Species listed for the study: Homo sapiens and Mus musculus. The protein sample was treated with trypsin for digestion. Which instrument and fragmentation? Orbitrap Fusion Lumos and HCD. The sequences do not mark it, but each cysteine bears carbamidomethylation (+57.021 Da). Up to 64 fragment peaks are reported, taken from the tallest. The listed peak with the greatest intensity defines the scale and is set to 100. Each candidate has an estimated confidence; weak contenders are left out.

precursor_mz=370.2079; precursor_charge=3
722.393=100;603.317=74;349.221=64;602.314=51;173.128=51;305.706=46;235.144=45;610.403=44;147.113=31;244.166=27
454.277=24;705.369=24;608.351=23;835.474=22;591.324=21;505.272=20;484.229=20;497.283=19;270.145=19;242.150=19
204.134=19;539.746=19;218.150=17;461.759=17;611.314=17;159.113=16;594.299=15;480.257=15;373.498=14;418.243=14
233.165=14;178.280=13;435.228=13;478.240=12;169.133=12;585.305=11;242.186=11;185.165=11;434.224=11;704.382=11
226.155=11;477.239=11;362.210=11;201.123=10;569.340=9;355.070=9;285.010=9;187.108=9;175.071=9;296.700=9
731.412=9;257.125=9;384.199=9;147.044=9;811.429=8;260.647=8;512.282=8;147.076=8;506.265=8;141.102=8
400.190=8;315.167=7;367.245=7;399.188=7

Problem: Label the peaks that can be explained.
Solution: y1 +K 147.11 | y2 +A 218.15 | y5 +SRF 608.35 | y6 +N 722.39 | y7 +I 835.47 | y7^2 418.24 | y8^2 +S 461.76 | y9^2 +S 505.27 | b2 +VS 187.11 | y2-NH3 201.12 | y5-NH3 591.32 | y6-H2O 704.38 | y6-NH3 705.37 | a2 159.11 | int. SIN 315.17

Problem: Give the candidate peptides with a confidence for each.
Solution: VSSINSRFAK
Match confidence: firm, 99%

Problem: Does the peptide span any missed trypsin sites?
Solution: 1, located after R7.

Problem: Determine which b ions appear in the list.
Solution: b2.

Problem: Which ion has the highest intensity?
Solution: m/z 722.393 is due to y6, that is, the last 6 residues (NSRFAK), charge 1+.

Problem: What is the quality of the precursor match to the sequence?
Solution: The calculated m/z is 370.2085, so the error is -1.6 ppm.